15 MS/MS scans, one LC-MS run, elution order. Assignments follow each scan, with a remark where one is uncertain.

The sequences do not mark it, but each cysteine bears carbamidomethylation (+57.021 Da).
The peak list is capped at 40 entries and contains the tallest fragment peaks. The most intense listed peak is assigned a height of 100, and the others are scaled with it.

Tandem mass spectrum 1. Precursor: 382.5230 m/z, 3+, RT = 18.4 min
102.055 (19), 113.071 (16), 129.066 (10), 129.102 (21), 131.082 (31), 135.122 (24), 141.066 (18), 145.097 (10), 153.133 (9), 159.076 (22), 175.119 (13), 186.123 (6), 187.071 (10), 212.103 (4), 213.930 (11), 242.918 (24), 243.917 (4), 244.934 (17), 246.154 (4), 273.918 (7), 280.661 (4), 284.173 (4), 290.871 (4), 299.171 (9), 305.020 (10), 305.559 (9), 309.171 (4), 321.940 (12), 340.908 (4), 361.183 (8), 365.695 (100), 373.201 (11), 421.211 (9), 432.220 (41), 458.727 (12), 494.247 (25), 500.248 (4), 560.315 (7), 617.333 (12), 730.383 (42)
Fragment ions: 102.055 imm(E) | 129.066 int. AG | 131.082 a2 | 141.066 b2-H2O | 159.076 b2 | 175.119 y1 | 186.123 int. GK | 187.071 int. GE | 212.103 b3-H2O | 280.661 y5++ | 299.171 int. P(ox)GK | 309.171 y6++ | 361.183 y3 | 365.695 y7++ | 421.211 y8-H2O++ | 432.220 y4 | 458.727 y9++ | 494.247 y10++ | 560.315 y5 | 617.333 y6 | 730.383 y7
Possible sequences:
- GTAGEP(ox)GKAGER: 90%
Error: -0.1 ppm
Explained intensity: 67%
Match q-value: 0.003
Order taken from the database: G1-T2, G4-E5, G10-E11

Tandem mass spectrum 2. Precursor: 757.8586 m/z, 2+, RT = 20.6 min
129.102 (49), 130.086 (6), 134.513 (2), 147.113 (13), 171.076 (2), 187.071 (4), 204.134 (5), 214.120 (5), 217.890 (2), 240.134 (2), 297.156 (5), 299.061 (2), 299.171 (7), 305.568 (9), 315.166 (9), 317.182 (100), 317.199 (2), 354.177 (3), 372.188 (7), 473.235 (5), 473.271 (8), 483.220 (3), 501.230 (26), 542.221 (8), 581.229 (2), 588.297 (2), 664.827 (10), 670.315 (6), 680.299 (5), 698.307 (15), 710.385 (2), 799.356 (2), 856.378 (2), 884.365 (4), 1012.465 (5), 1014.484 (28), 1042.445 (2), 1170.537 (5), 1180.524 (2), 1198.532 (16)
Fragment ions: 129.102 y1-H2O | 130.086 y1-NH3 | 147.113 y1 | 171.076 int. P(ox)G | 187.071 b2 | 204.134 y2 | 297.156 b3-H2O | 299.171 y3-H2O | 315.166 b3 | 317.182 y3 | 354.177 b4-H2O | 372.188 b4 | 473.235 a5 | 473.271 y5 | 483.220 b5-H2O | 501.230 b5 | 588.297 y6 | 664.827 y15++ | 799.356 b9 | 856.378 b10 | 1014.484 y12 | 1042.445 b12 | 1170.537 a14 | 1180.524 b14-H2O | 1198.532 b14
Possible sequences:
- GEKGEP(ox)GGAGADGVP(ox)GK: 70%

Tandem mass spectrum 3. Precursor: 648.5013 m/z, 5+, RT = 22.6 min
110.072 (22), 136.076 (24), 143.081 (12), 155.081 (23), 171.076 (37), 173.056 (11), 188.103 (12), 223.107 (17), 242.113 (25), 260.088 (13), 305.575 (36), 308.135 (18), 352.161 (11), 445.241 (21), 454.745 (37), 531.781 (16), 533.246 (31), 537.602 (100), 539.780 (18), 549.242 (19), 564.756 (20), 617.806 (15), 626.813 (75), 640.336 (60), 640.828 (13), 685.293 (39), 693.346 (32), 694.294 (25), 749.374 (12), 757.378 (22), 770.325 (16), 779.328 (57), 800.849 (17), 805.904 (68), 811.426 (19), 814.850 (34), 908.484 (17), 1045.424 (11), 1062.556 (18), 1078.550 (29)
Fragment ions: 110.072 imm(H) | 143.081 int. P(ox)G-CO | 155.081 int. PG | 171.076 int. P(ox)G | 173.056 b2 | 242.113 int. P(ox)GA | 260.088 b3 | 308.135 int. P(ox)GH | 445.241 y5 | 454.745 y10++ | 533.246 int. PGAP(ox)GH | 537.602 y18+++ | 539.780 y12++ | 685.293 b15-H2O++ | 693.346 y15++ | 694.294 b15++ | 757.378 y17++ | 770.325 b17-H2O++ | 779.328 b17++ | 805.904 y18++ | 811.426 y9 | 814.850 b18++ | 908.484 y10 | 1078.550 y12
Possible sequences:
- DGSP(ox)GGKGDRGENGSP(ox)GAPGAP(ox)GHP(ox)GPP(ox)GPVGPSGK: 30%
- DGSP(ox)GGKGDRGENGSP(ox)GAP(ox)GAPGHP(ox)GPP(ox)GPVGPSGK: 5%
The fragments leave the site open.

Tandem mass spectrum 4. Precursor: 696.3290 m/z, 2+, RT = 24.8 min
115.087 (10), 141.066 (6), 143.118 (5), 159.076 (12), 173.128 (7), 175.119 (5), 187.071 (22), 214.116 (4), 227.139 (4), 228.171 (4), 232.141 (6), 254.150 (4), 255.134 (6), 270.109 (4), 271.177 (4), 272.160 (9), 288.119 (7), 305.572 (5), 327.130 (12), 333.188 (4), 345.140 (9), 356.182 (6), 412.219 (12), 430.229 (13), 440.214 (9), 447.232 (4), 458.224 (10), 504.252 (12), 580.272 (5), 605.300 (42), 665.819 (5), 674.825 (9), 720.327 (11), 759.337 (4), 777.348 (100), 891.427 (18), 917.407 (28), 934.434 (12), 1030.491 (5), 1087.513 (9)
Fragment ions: 159.076 a2 | 175.119 y1 | 187.071 b2 | 232.141 y2 | 254.150 int. TGL-H2O | 270.109 b3-H2O | 271.177 int. LR(cit) | 272.160 int. TGL | 288.119 b3 | 327.130 b4-H2O | 333.188 y3 | 345.140 b4 | 430.229 a5 | 440.214 b5-H2O | 447.232 y4 | 458.224 b5 | 504.252 y5 | 605.300 y6 | 720.327 y7 | 759.337 y8-H2O | 777.348 y8 | 917.407 y9-NH3 | 934.434 y9 | 1030.491 y10-NH3 | 1087.513 y11-NH3
Possible sequences:
- GETGLR(cit)GDTGNTGR: 90%
Error: -0.2 ppm
Explained intensity: 77%
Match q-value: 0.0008
Order taken from the database: G1-E2

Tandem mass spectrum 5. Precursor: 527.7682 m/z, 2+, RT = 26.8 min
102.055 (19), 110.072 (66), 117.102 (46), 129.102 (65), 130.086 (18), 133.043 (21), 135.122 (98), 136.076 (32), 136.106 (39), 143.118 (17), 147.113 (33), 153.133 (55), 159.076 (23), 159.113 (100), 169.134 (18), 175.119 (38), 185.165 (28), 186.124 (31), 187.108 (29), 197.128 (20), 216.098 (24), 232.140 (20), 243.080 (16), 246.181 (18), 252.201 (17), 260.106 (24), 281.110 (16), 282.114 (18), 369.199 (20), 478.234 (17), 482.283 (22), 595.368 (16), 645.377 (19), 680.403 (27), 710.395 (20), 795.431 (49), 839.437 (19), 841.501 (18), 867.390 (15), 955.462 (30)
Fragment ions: 102.055 imm(E) | 110.072 imm(H) | 175.119 y1 | 216.098 b2 | 232.140 y2 | 369.199 y3 | 482.283 y4 | 595.368 y5 | 710.395 y6 | 839.437 y7
Possible sequences:
- TNEDLLHGR: 99%
Error: +1.4 ppm
Explained intensity: 22%
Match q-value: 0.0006
Order taken from the database: T1-N2

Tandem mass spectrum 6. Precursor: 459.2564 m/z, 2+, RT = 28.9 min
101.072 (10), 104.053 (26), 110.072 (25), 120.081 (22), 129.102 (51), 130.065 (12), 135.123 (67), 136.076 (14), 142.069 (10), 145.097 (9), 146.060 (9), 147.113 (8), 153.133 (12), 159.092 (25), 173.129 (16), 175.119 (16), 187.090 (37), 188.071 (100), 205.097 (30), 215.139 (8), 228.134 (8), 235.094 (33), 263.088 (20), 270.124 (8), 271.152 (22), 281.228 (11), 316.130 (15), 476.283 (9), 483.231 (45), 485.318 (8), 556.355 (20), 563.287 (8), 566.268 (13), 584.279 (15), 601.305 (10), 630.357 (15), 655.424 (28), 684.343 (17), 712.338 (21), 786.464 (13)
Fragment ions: 175.119 y1 | 476.283 y4
Possible sequences:
- VNDLTVTR: 40%

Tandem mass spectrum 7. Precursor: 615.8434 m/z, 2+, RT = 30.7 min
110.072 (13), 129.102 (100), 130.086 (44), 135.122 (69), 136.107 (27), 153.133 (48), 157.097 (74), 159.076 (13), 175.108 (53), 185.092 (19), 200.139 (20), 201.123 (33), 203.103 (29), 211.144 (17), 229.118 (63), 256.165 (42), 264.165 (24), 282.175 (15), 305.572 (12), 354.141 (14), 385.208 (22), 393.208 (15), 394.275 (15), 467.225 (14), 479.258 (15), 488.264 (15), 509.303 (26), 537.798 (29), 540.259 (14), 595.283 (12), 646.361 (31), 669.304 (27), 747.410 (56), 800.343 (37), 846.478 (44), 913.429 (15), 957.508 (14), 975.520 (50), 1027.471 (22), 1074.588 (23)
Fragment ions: 110.072 imm(H) | 129.102 a2 | 135.122 y1-H2O | 136.107 y1-NH3 | 153.133 y1 | 157.097 b2 | 201.123 int. VT | 229.118 int. VE | 256.165 b3 | 264.165 y2-NH3 | 354.141 int. THD | 385.208 b4 | 394.275 y3 | 467.225 int. EVTH | 479.258 y8-H2O++ | 488.264 y8++ | 509.303 y4 | 537.798 y9++ | 646.361 y5 | 747.410 y6 | 846.478 y7 | 957.508 y8-H2O | 975.520 y8 | 1074.588 y9
Possible sequences:
- GVVEVTHDLQK(+6): 99%
Error: +0.9 ppm
Explained intensity: 70%
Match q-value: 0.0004
Order taken from the database: G1-V2, L9-Q10

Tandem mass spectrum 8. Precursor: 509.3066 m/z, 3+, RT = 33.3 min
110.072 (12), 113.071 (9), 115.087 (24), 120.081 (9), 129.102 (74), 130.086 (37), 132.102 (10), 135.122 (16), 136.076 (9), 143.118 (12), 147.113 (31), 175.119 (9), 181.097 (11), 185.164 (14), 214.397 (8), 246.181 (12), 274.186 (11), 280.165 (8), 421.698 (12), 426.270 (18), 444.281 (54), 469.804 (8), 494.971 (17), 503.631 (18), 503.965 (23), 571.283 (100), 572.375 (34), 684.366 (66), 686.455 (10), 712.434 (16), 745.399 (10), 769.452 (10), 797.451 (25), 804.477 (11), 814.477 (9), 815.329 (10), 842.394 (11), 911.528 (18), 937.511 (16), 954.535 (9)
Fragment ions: 129.102 y1-H2O | 130.086 y1-NH3 | 147.113 y1 | 246.181 y2 | 426.270 y4-H2O | 444.281 y4 | 469.804 y8-NH3++ | 503.631 precursor-NH3+++ | 503.965 precursor-NH3+++ isotope | 571.283 b5 | 572.375 y5 | 684.366 b6 | 712.434 y6-NH3 | 769.452 a7 | 797.451 b7 | 937.511 b8-NH3 | 954.535 b8
Possible sequences:
- VRAEDLLR(cit)KPTVK: 90%
Error: -0.5 ppm
Explained intensity: 67%
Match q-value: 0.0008
Order taken from the database: V1-D5, P10-T11

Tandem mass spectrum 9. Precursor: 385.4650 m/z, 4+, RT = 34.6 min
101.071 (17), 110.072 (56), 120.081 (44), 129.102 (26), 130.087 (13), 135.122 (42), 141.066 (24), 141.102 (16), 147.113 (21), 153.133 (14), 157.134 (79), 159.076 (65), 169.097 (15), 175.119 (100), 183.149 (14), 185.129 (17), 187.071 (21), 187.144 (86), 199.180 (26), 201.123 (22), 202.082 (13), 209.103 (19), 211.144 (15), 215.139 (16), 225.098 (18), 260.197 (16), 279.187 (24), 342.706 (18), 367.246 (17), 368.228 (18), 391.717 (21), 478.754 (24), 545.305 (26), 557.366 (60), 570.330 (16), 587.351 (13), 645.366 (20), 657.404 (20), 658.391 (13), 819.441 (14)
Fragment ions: 101.071 imm(Q) | 110.072 imm(H) | 135.122 y1-H2O | 153.133 y1 | 157.134 a2 | 169.097 y3-NH3++ | 185.129 b2 | 478.754 y8++ | 819.441 y7
Possible sequences:
- ALADLVHSHIQSNK(+6): 75%

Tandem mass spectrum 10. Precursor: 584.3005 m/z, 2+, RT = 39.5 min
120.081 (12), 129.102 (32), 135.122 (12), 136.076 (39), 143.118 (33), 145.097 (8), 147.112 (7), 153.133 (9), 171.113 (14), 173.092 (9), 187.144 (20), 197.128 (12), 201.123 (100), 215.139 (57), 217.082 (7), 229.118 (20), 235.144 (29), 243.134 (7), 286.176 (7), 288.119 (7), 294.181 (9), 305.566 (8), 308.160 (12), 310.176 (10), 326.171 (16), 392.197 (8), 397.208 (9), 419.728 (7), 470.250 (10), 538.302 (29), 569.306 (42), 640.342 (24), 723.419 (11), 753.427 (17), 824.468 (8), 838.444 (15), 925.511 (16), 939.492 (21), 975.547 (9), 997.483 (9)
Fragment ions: 136.076 imm(Y) | 143.118 a2 | 171.113 b2 | 310.176 y2 | 997.483 y9
Possible sequences:
- AVTDAVSDVKY: 25%

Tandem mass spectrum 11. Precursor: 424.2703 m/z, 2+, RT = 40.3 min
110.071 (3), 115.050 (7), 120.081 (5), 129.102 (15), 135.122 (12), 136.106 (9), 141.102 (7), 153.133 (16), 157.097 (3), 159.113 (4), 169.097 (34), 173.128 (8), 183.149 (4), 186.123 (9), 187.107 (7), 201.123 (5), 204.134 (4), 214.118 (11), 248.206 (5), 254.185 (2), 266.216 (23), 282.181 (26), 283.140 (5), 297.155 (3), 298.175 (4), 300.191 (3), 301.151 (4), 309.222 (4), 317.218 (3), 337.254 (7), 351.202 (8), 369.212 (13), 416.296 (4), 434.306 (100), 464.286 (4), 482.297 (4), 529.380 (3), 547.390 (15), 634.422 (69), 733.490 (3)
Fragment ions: 115.050 b2 | 129.102 int. GV-CO | 135.122 y1-H2O | 136.106 y1-NH3 | 141.102 int. PA-CO | 153.133 y1 | 157.097 int. GV | 159.113 int. VS-CO | 169.097 int. PA | 173.128 int. SL-CO | 186.123 a3 | 187.107 int. VS | 201.123 int. SL | 214.118 b3 | 248.206 y2-H2O | 266.216 y2 | 282.181 int. LPA | 283.140 b4-H2O | 298.175 int. SLP | 300.191 int. VSL | 301.151 b4 | 337.254 y3 | 369.212 int. SLPA | 416.296 y4-H2O | 434.306 y4 | 547.390 y5 | 634.422 y6 | 733.490 y7
Possible sequences:
- GGVSLPALK(+6): 99%
Error: -1.2 ppm
Explained intensity: 90%
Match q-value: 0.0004
Order taken from the database: none

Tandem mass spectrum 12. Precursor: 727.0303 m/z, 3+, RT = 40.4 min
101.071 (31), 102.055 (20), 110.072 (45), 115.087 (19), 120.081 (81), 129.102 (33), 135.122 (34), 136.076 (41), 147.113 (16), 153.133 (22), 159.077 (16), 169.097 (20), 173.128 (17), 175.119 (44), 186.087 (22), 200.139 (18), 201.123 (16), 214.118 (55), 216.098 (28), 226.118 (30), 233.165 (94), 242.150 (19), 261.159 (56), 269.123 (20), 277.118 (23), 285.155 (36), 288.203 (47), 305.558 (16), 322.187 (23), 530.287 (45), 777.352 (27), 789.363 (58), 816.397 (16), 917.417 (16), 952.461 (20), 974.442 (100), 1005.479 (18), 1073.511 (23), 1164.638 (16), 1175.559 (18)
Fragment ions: 101.071 imm(Q) | 102.055 imm(E) | 110.072 imm(H) | 120.081 imm(F) | 173.128 int. TV-CO | 175.119 y1 | 186.087 int. GQ | 201.123 int. TV | 216.098 int. QS | 233.165 a2 | 242.150 int. IQ | 261.159 b2 | 277.118 int. FE | 285.155 int. VGQ | 322.187 y2 | 530.287 y4 | 789.363 y7 | 816.397 y15++ | 917.417 y8 | 974.442 y9 | 1073.511 y10
Possible sequences:
- IFERIQSQ(deam)TVGQGSDAHFR selected as M+2: 45%
- IFERIQ(deam)SQTVGQGSDAHFR selected as M+2: 40%

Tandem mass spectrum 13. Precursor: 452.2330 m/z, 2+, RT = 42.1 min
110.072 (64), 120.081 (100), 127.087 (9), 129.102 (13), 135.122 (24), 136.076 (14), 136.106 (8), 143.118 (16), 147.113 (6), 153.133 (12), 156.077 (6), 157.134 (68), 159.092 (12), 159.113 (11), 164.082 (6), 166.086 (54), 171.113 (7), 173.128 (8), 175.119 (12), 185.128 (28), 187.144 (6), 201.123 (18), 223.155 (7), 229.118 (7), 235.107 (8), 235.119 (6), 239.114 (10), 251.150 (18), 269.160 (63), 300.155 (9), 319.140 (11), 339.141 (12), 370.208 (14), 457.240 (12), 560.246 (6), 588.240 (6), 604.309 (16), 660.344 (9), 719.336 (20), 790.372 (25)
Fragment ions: 110.072 imm(H) | 120.081 imm(F) | 157.134 a2 | 185.128 b2 | 235.107 int. FS | 239.114 int. TH | 251.150 y2-H2O | 269.160 y2 | 300.155 b3 | 370.208 y3 | 457.240 y4 | 604.309 y5 | 719.336 y6 | 790.372 y7
Possible sequences:
- IADFSTHL: 99%
Error: +1.8 ppm
Explained intensity: 60%
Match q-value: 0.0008
Order taken from the database: H7-L8

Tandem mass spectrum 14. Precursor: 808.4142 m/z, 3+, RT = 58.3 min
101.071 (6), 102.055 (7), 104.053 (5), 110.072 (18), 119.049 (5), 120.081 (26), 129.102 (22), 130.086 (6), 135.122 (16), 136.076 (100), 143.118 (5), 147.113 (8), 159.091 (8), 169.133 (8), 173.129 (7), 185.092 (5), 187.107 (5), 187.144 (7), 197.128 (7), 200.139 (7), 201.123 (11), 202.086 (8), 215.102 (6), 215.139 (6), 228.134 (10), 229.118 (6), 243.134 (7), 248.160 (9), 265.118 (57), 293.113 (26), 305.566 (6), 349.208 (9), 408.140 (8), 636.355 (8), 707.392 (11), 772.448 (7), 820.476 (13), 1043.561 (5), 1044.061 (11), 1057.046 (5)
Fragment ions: 102.055 imm(E) | 110.072 imm(H) | 129.102 y1-H2O | 130.086 y1-NH3 | 136.076 imm(Y) | 147.113 y1 | 173.129 int. SL-CO | 187.144 int. LT-CO | 197.128 int. LT-H2O | 201.123 int. SL | 215.139 int. LT | 229.118 int. N(deam)L | 248.160 y2 | 265.118 a2 | 293.113 b2 | 349.208 y3 | 408.140 b3 | 636.355 y6 | 707.392 y7 | 820.476 y8
Possible sequences:
- YEDSNN(deam)LGTSHLLRLASSLTTK selected as M+2: 45%
- YEDSN(deam)NLGTSHLLRLASSLTTK selected as M+2: 40%

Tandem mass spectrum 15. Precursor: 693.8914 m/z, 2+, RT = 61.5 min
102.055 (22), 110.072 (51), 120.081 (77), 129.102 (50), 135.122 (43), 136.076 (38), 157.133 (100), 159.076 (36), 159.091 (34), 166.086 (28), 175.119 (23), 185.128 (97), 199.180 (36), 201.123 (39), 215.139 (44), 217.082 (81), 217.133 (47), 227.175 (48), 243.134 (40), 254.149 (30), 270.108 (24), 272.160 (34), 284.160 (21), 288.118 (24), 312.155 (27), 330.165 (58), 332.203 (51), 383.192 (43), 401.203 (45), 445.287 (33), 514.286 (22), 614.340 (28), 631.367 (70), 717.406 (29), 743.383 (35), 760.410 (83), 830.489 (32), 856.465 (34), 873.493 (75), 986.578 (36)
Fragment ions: 102.055 imm(E) | 157.133 a2 | 159.076 int. AS | 159.091 imm(W) | 175.119 y1 | 185.128 b2 | 199.180 int. LL-CO | 215.139 int. EL-CO | 217.082 int. SE | 227.175 int. LL | 243.134 int. EL | 254.149 b3-H2O | 270.108 int. ASE-H2O | 272.160 b3 | 288.118 int. ASE | 312.155 int. SEL-H2O | 330.165 int. SEL | 332.203 y2 | 383.192 b4-H2O | 401.203 b4 | 445.287 y3 | 514.286 b5 | 614.340 y4-NH3 | 631.367 y4 | 743.383 y5-NH3 | 760.410 y5 | 856.465 y6-NH3 | 873.493 y6 | 986.578 y7
Possible sequences:
- LASELLEWIR(cit)R: 55%
- LASELLEWIRR(cit): 35%
The fragments leave the site open.

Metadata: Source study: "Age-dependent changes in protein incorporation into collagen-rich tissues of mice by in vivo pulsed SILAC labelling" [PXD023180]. The sample is from Mus musculus. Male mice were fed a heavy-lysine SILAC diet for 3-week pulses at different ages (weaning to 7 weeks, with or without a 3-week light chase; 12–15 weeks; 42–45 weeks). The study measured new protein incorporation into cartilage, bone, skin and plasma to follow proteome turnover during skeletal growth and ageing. Recorded for this sample: treatment: pulsed SILAC heavy lysine diet. Digestion: trypsin. Fragmentation method: HCD.